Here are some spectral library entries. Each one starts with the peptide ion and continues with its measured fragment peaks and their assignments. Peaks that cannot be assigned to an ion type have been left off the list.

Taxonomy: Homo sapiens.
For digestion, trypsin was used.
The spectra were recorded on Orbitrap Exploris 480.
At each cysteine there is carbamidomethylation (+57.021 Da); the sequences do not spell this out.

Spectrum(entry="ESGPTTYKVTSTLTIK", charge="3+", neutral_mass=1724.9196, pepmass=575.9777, mz_values=[129.102,130.086,136.076,147.113,189.087,199.071,260.196,298.176,316.187,361.244,495.814,627.866,662.409,678.391,755.427,763.456,862.524], intensity_values=[100,19,51,38,20,17,16,13,12,17,14,11,29,16,12,55,33], ion=["y1-H2O","y1-NH3","imm. Y","y1","a2","b2-H2O","y2","TLT-H2O internal","TLT internal","y3","y9^2+","y11^2+","y6","y12^2+","y14^2+","y7","y8"])
Confidence in the match: firm

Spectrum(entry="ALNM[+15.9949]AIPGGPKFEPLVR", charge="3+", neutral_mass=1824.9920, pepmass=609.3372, mz_values=[120.081,155.081,157.133,175.119,185.128,212.102,219.080,226.155,228.134,262.085,299.172,332.164,333.122,418.211,437.251,446.206,484.324,493.296,521.806,550.317,598.843,613.367,655.385,690.904,732.420,760.435,764.420,985.584,1042.604,1099.627,1196.678], intensity_values=[4,2,41,8,13,3,4,4,2,15,8,5,15,2,3,4,14,3,5,7,100,5,19,11,3,11,2,4,2,4,38], ion=["imm. F","PG internal","a2","y1","b2","PGG internal","M[+15.9949]A internal","PK internal","LN internal","NM[+15.9949] internal","b3","M[+15.9949]AI internal","NM[+15.9949]A internal","a4","PGGPK internal","b4","y4","y8^2+","y9^2+","y10^2+","y11^2+","y5","y12^2+","y13^2+","y14-CH4SO^2+","y6","y14^2+","y8","y9","y10","y11"])
Confidence in the match: firm

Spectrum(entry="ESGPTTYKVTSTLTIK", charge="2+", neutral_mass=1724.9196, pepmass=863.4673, mz_values=[129.102,130.086,147.113,171.113,181.097,187.144,199.108,215.139,238.118,256.129,260.197,361.245,454.193,474.329,555.241,573.252,575.376,617.800,662.408,718.304,724.865,726.919,733.873,736.317,746.425,755.430,763.458,798.946,844.513,854.462,945.468,963.477,990.621,1046.515,1064.522,1151.557,1153.683,1234.594,1252.609,1254.733,1355.776,1365.696,1448.725,1466.739], intensity_values=[36,20,57,5,5,6,5,6,8,6,35,28,13,6,9,5,7,5,11,10,17,27,9,7,7,45,29,20,7,100,12,13,43,5,10,4,39,7,7,20,9,6,13,13], ion=["y1-H2O","y1-NH3","y1","PT-CO internal","PT-H2O internal","TL-CO internal","PT internal","TL internal","GPT-H2O internal","GPT internal","y2","y3","b5-H2O","y4","b6-H2O","b6","y5","b12-H2O^2+","y6","b7-H2O","b14-H2O^2+","y13^2+","b14^2+","b7","y7-NH3","y14^2+","y7","y15^2+","y8-H2O","p-H2O^2+","b9-H2O","b9","y9","b10-H2O","b10","b11","y10","b12-H2O","b12","y11","y12","b13","b14-H2O","b14"])
Confidence in the match: firm